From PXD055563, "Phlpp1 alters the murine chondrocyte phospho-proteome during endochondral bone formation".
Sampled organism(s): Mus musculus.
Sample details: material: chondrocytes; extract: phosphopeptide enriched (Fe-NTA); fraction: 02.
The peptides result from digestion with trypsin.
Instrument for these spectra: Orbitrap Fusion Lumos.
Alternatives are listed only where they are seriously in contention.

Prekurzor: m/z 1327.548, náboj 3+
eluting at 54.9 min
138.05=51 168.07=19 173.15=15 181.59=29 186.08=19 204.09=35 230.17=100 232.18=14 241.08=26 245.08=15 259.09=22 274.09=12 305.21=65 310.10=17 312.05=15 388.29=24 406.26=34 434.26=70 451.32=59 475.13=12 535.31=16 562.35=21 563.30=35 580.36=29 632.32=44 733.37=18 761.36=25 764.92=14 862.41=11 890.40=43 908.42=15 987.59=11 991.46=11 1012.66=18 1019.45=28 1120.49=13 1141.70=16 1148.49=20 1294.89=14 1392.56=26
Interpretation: [TMTpro]-EES[Phospho]EEEEEDDEDDDEEDEEEEK[TMTpro]EK[TMTpro] - almost certain, 99%
PTMs: a TMTpro tag on the N-terminus, phosphorylation on S3, a TMTpro tag on K22 and a TMTpro tag on K24 | Elemental formula: C138[13C]21H242N29[15N]6O80P | Theoretical neutral mass: 3979.6208 Da | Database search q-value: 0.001 | Taxon: Mus musculus | Order taken from the database: S3-D17
Fragment ions: 241.08 int(EE-H2O); 245.08 int(ED); 259.09 int(EE); 305.21 whole tag; 406.26 a1; 434.26 b1; 451.32 y1; 475.13 int(DDED); 535.31 a2; 562.35 y2-H2O; 563.30 b2; 580.36 y2; 632.32 b3-H3PO4; 761.36 b4-H3PO4; 764.92 y7++; 890.40 b5-H3PO4; 1012.66 y3; 1019.45 b6-H3PO4; 1141.70 y4; 1148.49 b7-H3PO4; 1294.89 p-H3PO4+++; 1392.56 b9-H3PO4